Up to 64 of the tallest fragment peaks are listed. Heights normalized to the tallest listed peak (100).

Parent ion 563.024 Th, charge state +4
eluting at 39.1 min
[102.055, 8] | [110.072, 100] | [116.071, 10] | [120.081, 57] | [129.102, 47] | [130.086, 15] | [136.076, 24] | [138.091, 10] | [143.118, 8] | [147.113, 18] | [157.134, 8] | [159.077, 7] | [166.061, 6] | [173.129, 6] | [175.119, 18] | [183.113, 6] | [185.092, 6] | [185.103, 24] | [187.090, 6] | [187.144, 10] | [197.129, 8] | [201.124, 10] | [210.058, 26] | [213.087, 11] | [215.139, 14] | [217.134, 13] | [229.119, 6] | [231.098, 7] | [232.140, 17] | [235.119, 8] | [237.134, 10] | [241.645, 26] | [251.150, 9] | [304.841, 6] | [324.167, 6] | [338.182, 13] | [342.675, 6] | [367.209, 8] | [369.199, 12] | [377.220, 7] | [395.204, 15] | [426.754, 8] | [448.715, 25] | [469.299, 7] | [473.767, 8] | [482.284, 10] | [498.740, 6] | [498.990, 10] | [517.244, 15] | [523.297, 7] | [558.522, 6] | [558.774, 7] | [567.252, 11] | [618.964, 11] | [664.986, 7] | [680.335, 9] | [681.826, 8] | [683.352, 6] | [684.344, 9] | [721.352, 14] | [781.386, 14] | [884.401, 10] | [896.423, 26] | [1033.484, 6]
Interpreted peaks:
y_1 +R 175.119
y_2 +G 232.140
y_3 +H 369.199
y_3^2+ 185.103
y_4 +L 482.284
y_4^2+ 241.645
y_6 +SD 684.344
y_6^2+ 342.675
y_8 +PD 896.423
y_8^2+ 448.715
y_9 +H 1033.484
y_9^2+ 517.244
y_12^2+ +ETV 681.826
y_16^3+ 618.964
y_17^4+ +H 498.740
b_2 +AS 159.077
b_4 +VH 395.204
b_16^2+ 884.401
a_4 367.209
prec-H2O^4+ 558.522
internal-TV-CO 173.129
internal-TV-H2O 183.113
internal-PD-CO 185.092
internal-TV 201.124
internal-PD 213.087
internal-DL 229.119
internal-ET 231.098
internal-HP 235.119
internal-VH 237.134
internal-LH 251.150
internal-SVH 324.167
internal-TVH 338.182
immonium E 102.055
immonium H 110.072
immonium F 120.081
y_17^4+ M+1 498.990
prec-H2O^4+ M+1 558.774
Putative IDs:
- ASVHPFTFETVHPDSDLHGR (confident, 99%)
Modifications: none; Calculated mass: 2248.0661 Da; Matched intensity: 62%; Bonds covered: 11 of 19; Neutral mass: 2248.067 Da

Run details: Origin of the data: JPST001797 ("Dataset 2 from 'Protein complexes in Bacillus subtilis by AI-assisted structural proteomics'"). This one is from Bacillus subtilis subsp. subtilis str. 168. The sample: strain: 168; material: cell debris (insoluble fraction); treatment: in-cell crosslinking with DSSO; fraction: SCX 17-21. Proteolysis: trypsin. Mass spectrometer used: Q Exactive HF.